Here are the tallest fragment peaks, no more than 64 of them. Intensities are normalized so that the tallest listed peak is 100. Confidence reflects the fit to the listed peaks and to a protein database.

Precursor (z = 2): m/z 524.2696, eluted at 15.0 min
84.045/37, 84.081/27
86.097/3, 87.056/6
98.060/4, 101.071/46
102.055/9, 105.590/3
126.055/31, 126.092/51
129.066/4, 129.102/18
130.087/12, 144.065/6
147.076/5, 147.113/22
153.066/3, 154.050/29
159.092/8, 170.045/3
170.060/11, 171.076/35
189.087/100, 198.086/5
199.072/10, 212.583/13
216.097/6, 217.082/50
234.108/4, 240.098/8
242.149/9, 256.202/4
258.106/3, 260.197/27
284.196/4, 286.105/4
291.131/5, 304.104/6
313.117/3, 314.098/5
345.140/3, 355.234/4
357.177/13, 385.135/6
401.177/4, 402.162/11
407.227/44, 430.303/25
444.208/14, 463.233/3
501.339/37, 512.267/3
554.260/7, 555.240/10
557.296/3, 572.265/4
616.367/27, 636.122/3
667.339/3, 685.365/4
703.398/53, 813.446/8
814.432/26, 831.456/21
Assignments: 147.11 -> y_1 +K | 260.20 -> y_2 +L | 430.30 -> y_3 +K(ac) | 501.34 -> y_4 +A | 616.37 -> y_5 +D | 703.40 -> y_6 +S | 831.46 -> y_7 +Q | 217.08 -> b_2 +SE | 345.14 -> b_3 +Q | 129.10 -> y_1-H2O | 130.09 -> y_1-NH3 | 813.45 -> y_7-H2O | 814.43 -> y_7-NH3 | 407.23 -> y_7-H2O²⁺ | 199.07 -> b_2-H2O | 189.09 -> a_2 | 198.09 -> internal QS-H2O | 216.10 -> internal QS | 242.15 -> internal AK(ac) | 256.20 -> internal K(ac)L-CO | 284.20 -> internal K(ac)L | 355.23 -> internal AK(ac)L | 357.18 -> internal DAK(ac) | 402.16 -> internal QSDA | 444.21 -> internal SDAK(ac) | 84.05 -> E-H2O immonium | 84.08 -> K-NH3 immonium | 86.10 -> L/I immonium | 101.07 -> Q immonium | 102.06 -> E immonium | 126.09 -> K(ac)-NH3 immonium
Best hit: SEQSDAK(ac)LK, probability 0.99
Chemical formula: C43H74N12O18; Monoisotopic mass: 1046.5244 Da; Error: +0.2 ppm; Matched intensity: 74%; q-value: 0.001; From protein: ATP synthase F(1) complex subunit alpha, mitochondrial (ATP5F1A, P25705); Location: 533-541; Organism: Homo sapiens; Observed mass: 1046.525 Da; Stretches of unproven order: S1-E2

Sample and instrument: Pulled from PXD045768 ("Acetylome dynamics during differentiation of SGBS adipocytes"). Material from Homo sapiens was analysed. The sample: strain: SGBS; material: differentiating adipocytes (cells); treatment: adipogenic differentiation; extract: acetyl-lysine immunoaffinity enriched peptides. Proteins were subjected to digestion with trypsin. The data come from Q Exactive HF.